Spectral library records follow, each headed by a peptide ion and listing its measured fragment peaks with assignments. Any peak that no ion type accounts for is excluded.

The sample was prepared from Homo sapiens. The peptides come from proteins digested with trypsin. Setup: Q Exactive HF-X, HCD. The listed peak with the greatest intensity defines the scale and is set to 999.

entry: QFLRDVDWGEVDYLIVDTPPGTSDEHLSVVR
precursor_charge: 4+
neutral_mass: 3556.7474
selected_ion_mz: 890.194
MZ: [298.1400, 316.1488, 328.1857, 392.1801, 401.1637, 460.2846, 614.7860, 623.7958, 648.8259, 673.3287, 688.3497, 697.3550, 721.8370, 730.8408, 738.8616, 739.3726, 747.8810, 759.4102, 796.3819, 803.3652, 805.3877, 812.3696, 839.4603, 845.9091, 854.9225, 868.9139, 869.4141, 874.4362, 902.4493, 911.4744, 1041.5400, 1042.5167, 1043.4915, 1060.5172, 1117.5245, 1199.5966, 1229.5452, 1246.5782, 1296.6471, 1345.6466, 1393.7069, 1460.6677, 1609.7666]
rel: [25, 27, 23, 46, 43, 36, 33, 71, 120, 24, 48, 999, 77, 171, 30, 25, 113, 39, 45, 32, 70, 65, 37, 42, 122, 24, 29, 80, 27, 52, 50, 24, 43, 63, 35, 50, 27, 64, 183, 23, 105, 73, 23]
annotation: ["internal VDT-H2O", "internal VDT", "internal IVD", "internal DYL", "internal GEVD", "y4", "b10-H2O^2", "b10^2", "y12^2", "b11^2", "y13-H2O^2", "y13^2", "b12-H2O^2", "b12^2", "y14-H2O^2", "y14-NH3^2", "y14^2", "b6", "y15-H2O^2", "b13-H2O^2", "y15^2", "b13^2", "y7", "y16-H2O^2", "y16^2", "b14^2", "b14^2+i", "b7", "y17-H2O^2", "y17^2", "y9", "b8-H2O", "b8-NH3", "b8", "b9", "y11", "b10-NH3", "b10", "y12", "b11", "y13", "b12", "y15"]
Conf.: 0.99

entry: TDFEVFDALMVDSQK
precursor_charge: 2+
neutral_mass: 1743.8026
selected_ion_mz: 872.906
MZ: [120.0806, 129.1022, 130.0857, 147.1122, 189.0863, 217.0809, 334.1393, 362.2008, 364.1482, 477.2274, 493.1909, 576.3006, 592.2623, 707.3388, 820.4191, 891.4465, 1006.4854, 1153.5532, 1252.6090, 1381.6473]
rel: [999, 516, 130, 318, 161, 407, 246, 175, 279, 262, 319, 223, 126, 167, 213, 218, 302, 662, 316, 157]
annotation: ["imm F", "y1-H2O", "y1-NH3", "y1", "a2", "b2", "internal FDA", "y3", "b3", "y4", "b4", "y5", "b5", "y6", "y7", "y8", "y9", "y10", "y11", "y12"]
Conf.: 0.99

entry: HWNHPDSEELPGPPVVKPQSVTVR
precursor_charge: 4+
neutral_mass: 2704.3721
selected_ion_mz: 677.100
MZ: [197.1276, 201.1228, 252.1337, 324.1440, 349.1852, 393.7251, 394.1659, 403.9131, 436.2653, 438.1877, 448.2533, 487.6237, 502.2015, 557.7143, 558.2082, 566.7252, 575.2468, 605.3680, 623.2631, 653.8969, 682.4052, 700.3016, 730.9308, 786.4439, 1013.5975, 1112.6654, 1132.4414, 1209.7383, 1245.5293]
rel: [65, 78, 119, 79, 51, 66, 65, 63, 335, 56, 74, 168, 184, 44, 97, 825, 217, 234, 231, 583, 317, 116, 999, 512, 82, 48, 223, 130, 241]
annotation: ["internal PV", "internal VT", "internal PGP", "b2", "internal PGPP", "y7^2", "b6^2", "y11^3", "y12^3", "b3", "internal PGPPV", "y14^3", "b8^2", "b9-H2O^2", "b9-NH3^2", "b9^2", "b4", "y11^2", "b10^2", "y12^2", "y13^2", "b12^2", "y14^2", "y7", "y9", "y10", "b9", "y11", "b10"]
Conf.: 0.99